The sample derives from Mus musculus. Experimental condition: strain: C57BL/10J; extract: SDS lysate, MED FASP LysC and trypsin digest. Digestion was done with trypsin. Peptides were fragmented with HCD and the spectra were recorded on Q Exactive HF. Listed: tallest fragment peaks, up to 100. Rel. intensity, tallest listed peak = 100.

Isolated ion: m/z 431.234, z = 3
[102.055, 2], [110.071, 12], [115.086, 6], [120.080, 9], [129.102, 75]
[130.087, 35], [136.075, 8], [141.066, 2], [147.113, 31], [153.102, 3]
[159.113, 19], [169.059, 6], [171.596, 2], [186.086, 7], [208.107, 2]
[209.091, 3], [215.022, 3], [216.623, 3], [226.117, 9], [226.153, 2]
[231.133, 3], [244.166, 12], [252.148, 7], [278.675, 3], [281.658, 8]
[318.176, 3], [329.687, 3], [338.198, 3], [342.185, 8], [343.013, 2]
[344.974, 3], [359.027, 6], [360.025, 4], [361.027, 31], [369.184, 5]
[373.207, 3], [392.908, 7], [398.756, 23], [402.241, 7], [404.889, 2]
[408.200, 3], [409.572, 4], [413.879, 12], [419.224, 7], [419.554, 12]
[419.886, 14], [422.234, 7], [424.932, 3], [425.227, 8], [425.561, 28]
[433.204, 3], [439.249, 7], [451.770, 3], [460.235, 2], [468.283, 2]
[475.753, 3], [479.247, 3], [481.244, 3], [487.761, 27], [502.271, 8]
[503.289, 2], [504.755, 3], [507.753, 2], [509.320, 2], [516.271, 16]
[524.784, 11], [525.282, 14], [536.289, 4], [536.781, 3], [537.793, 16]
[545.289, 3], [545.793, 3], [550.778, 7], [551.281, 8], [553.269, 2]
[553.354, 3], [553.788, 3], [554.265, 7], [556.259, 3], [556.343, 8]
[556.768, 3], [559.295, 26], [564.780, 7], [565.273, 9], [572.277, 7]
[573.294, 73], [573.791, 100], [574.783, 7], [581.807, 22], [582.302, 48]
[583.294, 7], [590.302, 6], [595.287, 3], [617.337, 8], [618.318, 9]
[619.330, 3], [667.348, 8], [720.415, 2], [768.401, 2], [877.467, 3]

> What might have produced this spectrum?
GQRFTLRDGNK, high

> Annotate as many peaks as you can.
b10^2+i = 573.791 | y1-18 = 129.102 | b10^2 = 573.294 | y1-17 = 130.087 | y1 = 147.113 | precursor-17^3 = 425.561 | b8^2 = 487.761 | b9^2 = 516.271 | immonium F = 120.080 | precursor-18^3 = 425.227 | b3 = 342.185 | b2 = 186.086 | y5-17 = 572.277 | b10-17^2 = 564.780 | b5 = 590.302 | b2-17 = 169.059 | y3 = 318.176 | y9-17^2+i = 545.793 | y9-17^2 = 545.289 | b8-17^2 = 479.247 | y8^2 = 475.753 | y4 = 433.204 | b9-17^2 = 507.753 | b3^2 = 171.596

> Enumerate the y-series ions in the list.
y1, y3, y4 and y8.

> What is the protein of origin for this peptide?
Elongation factor Tu, mitochondrial (Tufm, Q8BFR5), residues 419 to 429.

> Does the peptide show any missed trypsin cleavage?
It contains 2, located after R3 and R7.

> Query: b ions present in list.
b2, b3, b5, b8, b9 and b10.